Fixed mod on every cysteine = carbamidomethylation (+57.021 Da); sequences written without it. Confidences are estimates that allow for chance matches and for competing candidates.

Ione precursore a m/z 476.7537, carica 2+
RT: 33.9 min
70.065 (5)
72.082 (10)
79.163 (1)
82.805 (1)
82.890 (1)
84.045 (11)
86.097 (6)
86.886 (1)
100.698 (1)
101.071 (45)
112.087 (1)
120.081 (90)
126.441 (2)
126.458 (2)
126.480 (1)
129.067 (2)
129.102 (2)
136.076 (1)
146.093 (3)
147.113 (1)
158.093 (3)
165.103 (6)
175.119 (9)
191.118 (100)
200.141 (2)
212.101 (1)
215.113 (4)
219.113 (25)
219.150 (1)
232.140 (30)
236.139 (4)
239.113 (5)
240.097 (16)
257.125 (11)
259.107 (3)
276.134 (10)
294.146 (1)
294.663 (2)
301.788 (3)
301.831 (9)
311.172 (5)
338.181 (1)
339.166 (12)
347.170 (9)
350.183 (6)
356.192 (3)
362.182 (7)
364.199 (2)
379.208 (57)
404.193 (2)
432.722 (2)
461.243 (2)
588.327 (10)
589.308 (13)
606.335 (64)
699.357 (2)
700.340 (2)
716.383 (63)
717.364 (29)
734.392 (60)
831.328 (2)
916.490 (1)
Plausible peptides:
* AFQQVFGR - 99%
Modified residues: none; Intensity explained: 75%; Bond coverage: 5 of 7; From protein: Structural maintenance of chromosomes protein (SMACR_01999, A0A8S8ZS30); Residues: 614-621; Measured neutral mass: 951.493 Da; Stretches of unproven order: A1-F2, Q4-V5
Assigned peaks:
70.065 (5) (unknown)
72.082 (10) (V immonium)
79.163 (1) (unknown)
82.805 (1) (unknown)
82.890 (1) (unknown)
84.045 (11) (Q-NH3 immonium)
86.097 (6) (unknown)
86.886 (1) (unknown)
100.698 (1) (unknown)
101.071 (45) (Q immonium)
112.087 (1) (R-NH3 immonium)
120.081 (90) (F immonium)
126.441 (2) (unknown)
126.458 (2) (unknown)
126.480 (1) (unknown)
129.067 (2) (unknown)
129.102 (2) (unknown)
136.076 (1) (unknown)
146.093 (3) (unknown)
147.113 (1) (unknown)
158.093 (3) (y1-NH3)
165.103 (6) (unknown)
175.119 (9) (y1)
191.118 (100) (a2)
200.141 (2) (unknown)
212.101 (1) (unknown)
215.113 (4) (y2-NH3)
219.113 (25) (b2)
219.150 (1) (unknown)
232.140 (30) (y2)
236.139 (4) (unknown)
239.113 (5) (unknown)
240.097 (16) (unknown)
257.125 (11) (int(QQ))
259.107 (3) (unknown)
276.134 (10) (int(FQ))
294.146 (1) (unknown)
294.663 (2) (unknown)
301.788 (3) (unknown)
301.831 (9) (unknown)
311.172 (5) (unknown)
338.181 (1) (unknown)
339.166 (12) (unknown)
347.170 (9) (b3)
350.183 (6) (unknown)
356.192 (3) (int(QQV))
362.182 (7) (y3-NH3)
364.199 (2) (unknown)
379.208 (57) (y3)
404.193 (2) (int(FQQ))
432.722 (2) (y7-NH3^2)
461.243 (2) (unknown)
588.327 (10) (unknown)
589.308 (13) (y5-NH3)
606.335 (64) (y5)
699.357 (2) (unknown)
700.340 (2) (unknown)
716.383 (63) (unknown)
717.364 (29) (y6-NH3)
734.392 (60) (y6)
831.328 (2) (unknown)
916.490 (1) (unknown)

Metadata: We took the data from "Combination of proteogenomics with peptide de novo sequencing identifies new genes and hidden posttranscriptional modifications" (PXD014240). The sample comes from Sordaria macrospora. Proteogenomics study refining the genome annotation of the model fungus Sordaria macrospora by combining database searches, six-frame translation and de novo peptide sequencing. Wild-type mycelium was grown in different media (BMM, CM, SWG) and for different times (2 to 7 days) to cover developmental and physiological states, including detection of A-to-I RNA editing events. Recorded for this sample: strain: R19027 (wild type); genotype: wild type; genome: PRJNA391581; material: mycelium; time: 7 days; medium: BMM liquid medium; method: trypsin digestion, pH 8. Digest: trypsin.